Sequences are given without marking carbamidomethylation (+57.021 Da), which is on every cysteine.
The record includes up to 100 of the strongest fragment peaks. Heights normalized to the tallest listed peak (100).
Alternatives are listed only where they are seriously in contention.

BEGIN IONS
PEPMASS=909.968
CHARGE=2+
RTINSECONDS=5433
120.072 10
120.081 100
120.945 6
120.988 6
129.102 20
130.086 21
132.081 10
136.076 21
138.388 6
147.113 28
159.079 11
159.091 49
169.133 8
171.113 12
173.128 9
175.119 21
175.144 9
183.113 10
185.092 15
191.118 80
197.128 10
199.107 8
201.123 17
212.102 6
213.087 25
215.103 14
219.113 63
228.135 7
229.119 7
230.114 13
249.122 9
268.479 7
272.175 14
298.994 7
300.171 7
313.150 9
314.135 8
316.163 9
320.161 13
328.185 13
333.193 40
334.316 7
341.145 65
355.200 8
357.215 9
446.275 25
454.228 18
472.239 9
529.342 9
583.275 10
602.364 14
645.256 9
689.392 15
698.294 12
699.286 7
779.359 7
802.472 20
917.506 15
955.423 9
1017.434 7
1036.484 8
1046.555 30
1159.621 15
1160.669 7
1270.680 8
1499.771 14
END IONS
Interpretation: AFTPDQLEDLSGVLWK, probability 99%
Intensity explained: 75%; Source protein: Proteasome activator subunit 4 (KXV57_006694, A0A8H4MPB6); Protein positions: 1946-1961; Organism: Aspergillus fumigatus; Residues whose order the peaks leave open: A1-F2, P4-Q6, G12-V13
Fragment matches: 120.081: immonium F | 129.102: y1-H2O+ | 130.086: y1-NH3+ | 147.113: y1+ | 159.091: immonium W | 171.113: internal-TP-CO | 173.128: internal-LS-CO | 183.113: internal-LS-H2O | 185.092: internal-PD-CO | 191.118: a2+ | 199.107: internal-TP | 201.123: internal-LS | 213.087: internal-PD | 219.113: b2+ | 229.119: internal-DL | 249.122: internal-FT | 272.175: internal-LW-CO | 300.171: internal-LW | 314.135: internal-TPD | 316.163: y2-NH3+ | 320.161: b3+ | 333.193: y2+ | 341.145: internal-PDQ | 357.215: internal-LSGV | 446.275: y3+ | 454.228: internal-PDQL | 583.275: internal-PDQLE | 602.364: y5+ | 689.392: y6+ | 698.294: internal-PDQLED | 802.472: y7+ | 917.506: y8+ | 1017.434: b9+ | 1046.555: y9+ | 1159.621: y10+ | 1270.680: y11-NH3+ | 1499.771: y13+

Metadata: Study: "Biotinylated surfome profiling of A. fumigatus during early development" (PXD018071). The analysed material came from Aspergillus fumigatus CEA10. Sample details: strain: CEA10; extract: SDS buffer extract. Digestion enzyme: trypsin. The data come from Q Exactive HF.